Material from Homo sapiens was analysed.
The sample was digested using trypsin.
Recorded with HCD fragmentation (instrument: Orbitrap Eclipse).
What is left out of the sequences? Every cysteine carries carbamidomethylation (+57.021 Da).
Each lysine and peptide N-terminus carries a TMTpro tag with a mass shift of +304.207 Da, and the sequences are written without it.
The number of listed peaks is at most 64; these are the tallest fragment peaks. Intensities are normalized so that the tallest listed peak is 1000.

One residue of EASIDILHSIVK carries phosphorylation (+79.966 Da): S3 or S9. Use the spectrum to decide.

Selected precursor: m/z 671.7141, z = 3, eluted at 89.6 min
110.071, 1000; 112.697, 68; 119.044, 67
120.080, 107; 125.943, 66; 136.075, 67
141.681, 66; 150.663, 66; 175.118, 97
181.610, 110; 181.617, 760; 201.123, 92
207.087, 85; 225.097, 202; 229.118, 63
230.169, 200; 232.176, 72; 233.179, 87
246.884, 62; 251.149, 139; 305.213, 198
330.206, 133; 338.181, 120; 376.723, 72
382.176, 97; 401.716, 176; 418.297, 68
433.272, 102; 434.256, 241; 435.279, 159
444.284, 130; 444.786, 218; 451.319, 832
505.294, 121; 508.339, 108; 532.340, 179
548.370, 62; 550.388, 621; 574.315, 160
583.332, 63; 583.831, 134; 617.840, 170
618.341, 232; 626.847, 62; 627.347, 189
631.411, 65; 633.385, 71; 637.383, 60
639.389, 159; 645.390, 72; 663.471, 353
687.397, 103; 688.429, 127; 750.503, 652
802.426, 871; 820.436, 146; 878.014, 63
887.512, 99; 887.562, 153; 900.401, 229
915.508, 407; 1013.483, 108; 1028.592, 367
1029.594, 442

S3 fits y4 at 750.503, y5 at 887.562 and b5 at 900.401; the alternative, S9, fails to. S3 is the site: EAS[Phospho]IDILHSIVK.

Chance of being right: 99%
Matched peaks: y1 at 451.319, y2 at 550.388, y3 at 663.471, y4 at 750.503, y5 at 887.562, y5(2+) at 444.284, b1 at 434.256, b2 at 505.294, b5 at 900.401, b6 at 1013.483, y5-H2O(2+) at 435.279, b3-H3PO4 at 574.315, b4-H3PO4 at 687.397, b5-H3PO4 at 802.426, b6-H3PO4 at 915.508, b7-H3PO4 at 1028.592, b8-H3PO4(2+) at 583.332, b9-H3PO4(2+) at 626.847, int. SI at 201.123, int. HS-H2O at 207.087, int. HS at 225.097, int. ID at 229.118, int. LH at 251.149, int. LHS at 338.181, immonium H at 110.071, intact tag at 305.213, b7-H3PO4 M+1 at 1029.594